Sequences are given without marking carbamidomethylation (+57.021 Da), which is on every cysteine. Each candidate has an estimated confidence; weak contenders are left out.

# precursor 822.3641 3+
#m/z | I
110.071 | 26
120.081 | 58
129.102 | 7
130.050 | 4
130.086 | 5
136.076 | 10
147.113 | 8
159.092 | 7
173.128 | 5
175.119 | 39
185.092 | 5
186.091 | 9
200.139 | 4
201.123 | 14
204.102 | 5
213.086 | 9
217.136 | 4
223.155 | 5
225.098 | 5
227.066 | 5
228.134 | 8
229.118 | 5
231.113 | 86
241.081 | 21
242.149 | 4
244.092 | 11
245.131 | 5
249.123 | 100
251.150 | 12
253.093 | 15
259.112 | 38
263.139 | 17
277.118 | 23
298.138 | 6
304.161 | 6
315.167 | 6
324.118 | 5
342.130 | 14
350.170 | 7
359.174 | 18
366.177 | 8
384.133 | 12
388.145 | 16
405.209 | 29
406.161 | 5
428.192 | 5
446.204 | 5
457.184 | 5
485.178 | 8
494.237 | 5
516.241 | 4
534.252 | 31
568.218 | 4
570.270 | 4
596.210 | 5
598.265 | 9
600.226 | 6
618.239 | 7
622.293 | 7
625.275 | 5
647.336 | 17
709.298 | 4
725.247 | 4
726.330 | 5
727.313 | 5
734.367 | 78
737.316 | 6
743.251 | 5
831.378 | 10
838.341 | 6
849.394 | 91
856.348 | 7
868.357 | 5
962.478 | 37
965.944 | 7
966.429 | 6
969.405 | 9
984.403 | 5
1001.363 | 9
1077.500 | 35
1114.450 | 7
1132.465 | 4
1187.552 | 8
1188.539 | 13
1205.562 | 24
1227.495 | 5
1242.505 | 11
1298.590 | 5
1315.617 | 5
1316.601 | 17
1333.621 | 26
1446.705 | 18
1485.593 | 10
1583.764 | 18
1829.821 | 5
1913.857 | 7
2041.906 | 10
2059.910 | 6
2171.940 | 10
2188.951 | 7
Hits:
1) EFEETMDHLQQDIDSLETER, probability 0.99
Error: +0.2 ppm
Matched intensity: 68%
Peaks accounted for: 175.12: y1; 304.16: y2; 405.21: y3; 534.25: y4; 647.34: y5; 734.37: y6; 849.39: y7; 962.48: y8; 1077.50: y9; 1205.56: y10; 1333.62: y11; 1446.71: y12; 1583.76: y13; 1829.82: y15; 965.94: y16++; 2059.91: y17; 2188.95: y18; 277.12: b2; 406.16: b3; 1132.47: b9; 516.24: y4-H2O; 315.17: y5-H2O++; 359.17: y6-NH3++; 831.38: y7-H2O; 1187.55: y10-H2O; 1188.54: y10-NH3; 1315.62: y11-H2O; 1316.60: y11-NH3; 2041.91: y17-H2O; 2171.94: y18-NH3; 618.24: b5-H2O; 1001.36: b8-H2O; 1114.45: b9-H2O; 1242.51: b10-H2O; 1485.59: b12-H2O; 249.12: a2; 173.13: int. SL-CO; 201.12: int. SL; 223.16: int. HL-CO; 225.10: int. DH-CO; 229.12: int. DI; 242.15: int. LQ; 244.09: int. QD; 251.15: int. HL; 253.09: int. DH; 366.18: int. DHL; 384.13: int. MDH; 485.18: int. TMDH; 494.24: int. DHLQ; 110.07: imm(H); 120.08: imm(F)

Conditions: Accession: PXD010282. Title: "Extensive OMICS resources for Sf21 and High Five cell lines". The study's record names Spodoptera frugiperda and Trichoplusia ni. Experimental condition: strain: Sf21; material: cells; extract: tryptic peptides, high pH reversed-phase prefractionated; method: MaxQuant Andromeda peak list, HCD FTMS. Enzyme used for proteolysis: trypsin. Multiply charged fragments may be listed at their singly charged m/z, since the data were charge-deconvoluted.